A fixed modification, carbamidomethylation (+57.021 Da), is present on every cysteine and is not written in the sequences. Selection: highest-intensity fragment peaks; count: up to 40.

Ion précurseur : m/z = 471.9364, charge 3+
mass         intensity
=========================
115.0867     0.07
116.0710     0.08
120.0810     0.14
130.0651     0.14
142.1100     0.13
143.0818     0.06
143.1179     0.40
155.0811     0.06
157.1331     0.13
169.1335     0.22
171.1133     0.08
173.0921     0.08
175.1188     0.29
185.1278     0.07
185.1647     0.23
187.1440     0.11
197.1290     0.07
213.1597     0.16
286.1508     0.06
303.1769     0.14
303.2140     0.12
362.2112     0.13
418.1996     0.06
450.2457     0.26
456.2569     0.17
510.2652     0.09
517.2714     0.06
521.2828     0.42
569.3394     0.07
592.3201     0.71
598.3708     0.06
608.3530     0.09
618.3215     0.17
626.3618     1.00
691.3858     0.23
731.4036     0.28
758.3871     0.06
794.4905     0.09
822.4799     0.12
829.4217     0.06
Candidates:
  VRAEIGPVAAFQR (99%)
Elemental formula: C63H104N20O17; Mass error: -1.0 ppm; Explained intensity: 71%; Backbone bonds with an ion: 9 of 12; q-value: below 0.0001; Protein: Acetyl-CoA synthetase of the propionate catabolism operon with firefly luciferase-like ATPase domain (prpE, Q0RTP1); Residues: 589-601; Organism: Frankia alni; Measured neutral mass: 1412.787 Da; Order taken from the database: V1-E4
Labelled peaks: 115.09 = AA-CO internal | 120.08 = b2-NH3 2+ | 143.08 = AA internal | 143.12 = IG-CO internal | 155.08 = GP internal | 169.13 = PV-CO internal | 171.11 = IG internal | 175.12 = y1 | 197.13 = PV internal | 286.15 = y2-NH3 | 303.18 = y2 | 362.21 = b7 2+ | 450.25 = y3 | 456.26 = b4 | 521.28 = y4 | 569.34 = b5 | 592.32 = y5 | 598.37 = a6 | 608.35 = b6-H2O | 626.36 = b6 | 691.39 = y6 | 794.49 = a8 | 822.48 = b8

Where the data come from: Source organism: Frankia alni ACN14a. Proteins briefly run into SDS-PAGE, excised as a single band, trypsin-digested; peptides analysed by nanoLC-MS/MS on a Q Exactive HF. Sample conditions: strain: ACN14a. The proteins were cleaved with trypsin.